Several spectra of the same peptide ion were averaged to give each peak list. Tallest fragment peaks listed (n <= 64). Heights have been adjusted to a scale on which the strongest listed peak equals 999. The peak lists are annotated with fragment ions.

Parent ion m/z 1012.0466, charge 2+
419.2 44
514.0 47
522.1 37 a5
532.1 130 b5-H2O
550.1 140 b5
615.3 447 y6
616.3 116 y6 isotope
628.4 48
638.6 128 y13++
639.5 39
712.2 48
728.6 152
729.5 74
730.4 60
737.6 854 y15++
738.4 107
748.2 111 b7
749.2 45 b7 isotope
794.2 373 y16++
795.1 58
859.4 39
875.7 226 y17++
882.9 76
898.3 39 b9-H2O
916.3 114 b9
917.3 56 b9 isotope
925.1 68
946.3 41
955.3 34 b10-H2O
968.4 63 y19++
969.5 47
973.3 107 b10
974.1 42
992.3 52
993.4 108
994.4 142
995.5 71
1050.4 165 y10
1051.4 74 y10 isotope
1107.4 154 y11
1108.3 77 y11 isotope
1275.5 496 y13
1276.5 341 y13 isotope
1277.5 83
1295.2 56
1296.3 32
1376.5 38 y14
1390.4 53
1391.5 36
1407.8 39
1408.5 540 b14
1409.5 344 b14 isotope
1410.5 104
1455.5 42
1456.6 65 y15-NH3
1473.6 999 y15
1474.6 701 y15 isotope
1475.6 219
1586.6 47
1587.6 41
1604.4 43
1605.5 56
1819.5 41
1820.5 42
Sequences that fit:
  SSVYLPTPAGPPQIPVNTGK	high, 99%
Elemental formula: C92H147N23O28
Calculated mass: 2022.0786 Da
Explained intensity: 75%
Protein match: Eisosome protein sle1 (sle1, O13858)
Species: Schizosaccharomyces pombe
Order not fixed by the main ion series: S2-V3, P8-A9, P11-I14, P15-K20

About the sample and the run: Species of origin: Schizosaccharomyces pombe. Fragmentation used: CID. The fragment scans are low resolution (about ±0.5 m/z).